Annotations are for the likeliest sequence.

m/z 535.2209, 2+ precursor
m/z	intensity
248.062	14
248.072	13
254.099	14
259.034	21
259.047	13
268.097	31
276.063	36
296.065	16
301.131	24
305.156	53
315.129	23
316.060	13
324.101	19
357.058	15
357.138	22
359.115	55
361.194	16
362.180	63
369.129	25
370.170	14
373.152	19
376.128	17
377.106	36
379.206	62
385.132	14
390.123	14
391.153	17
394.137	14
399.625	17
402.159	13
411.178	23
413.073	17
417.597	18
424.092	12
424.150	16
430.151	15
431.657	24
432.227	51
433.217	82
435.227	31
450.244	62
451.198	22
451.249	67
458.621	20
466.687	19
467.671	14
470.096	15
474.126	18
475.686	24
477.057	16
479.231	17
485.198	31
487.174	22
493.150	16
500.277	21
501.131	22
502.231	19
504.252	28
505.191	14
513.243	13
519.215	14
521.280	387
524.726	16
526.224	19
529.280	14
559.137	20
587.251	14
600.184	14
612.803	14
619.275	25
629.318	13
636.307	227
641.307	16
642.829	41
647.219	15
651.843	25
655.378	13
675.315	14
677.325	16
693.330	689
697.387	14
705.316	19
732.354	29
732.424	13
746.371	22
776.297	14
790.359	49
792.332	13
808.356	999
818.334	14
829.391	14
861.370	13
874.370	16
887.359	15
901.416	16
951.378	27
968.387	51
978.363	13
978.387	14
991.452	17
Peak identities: 379.206 = y3, 450.244 = y4, 521.280 = y5, 636.307 = y6, 693.330 = y7, 808.356 = y8, 968.387 = y9, 377.106 = b3, 305.156 = y2-NH3, 361.194 = y3-H2O, 362.180 = y3-NH3, 433.217 = y4-NH3, 504.252 = y5-NH3, 619.275 = y6-NH3, 675.315 = y7-H2O, 475.686 = y9-H2O²⁺, 276.063 = C[Carbamidomethyl]D internal, 315.129 = GDAA internal
Rank 1: TC[Carbamidomethyl]DGDAAGFR 99%
Formula: C42H64N14O17S
Theoretical neutral mass: 1068.4295 Da
Precursor error: -2.1 ppm
Share of listed intensity explained: 64%
Backbone bonds with an ion: 7 of 9
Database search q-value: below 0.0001

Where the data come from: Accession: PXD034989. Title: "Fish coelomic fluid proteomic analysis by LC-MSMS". Protein digestion was performed with trypsin. Note that the instrument was timsTOF Pro.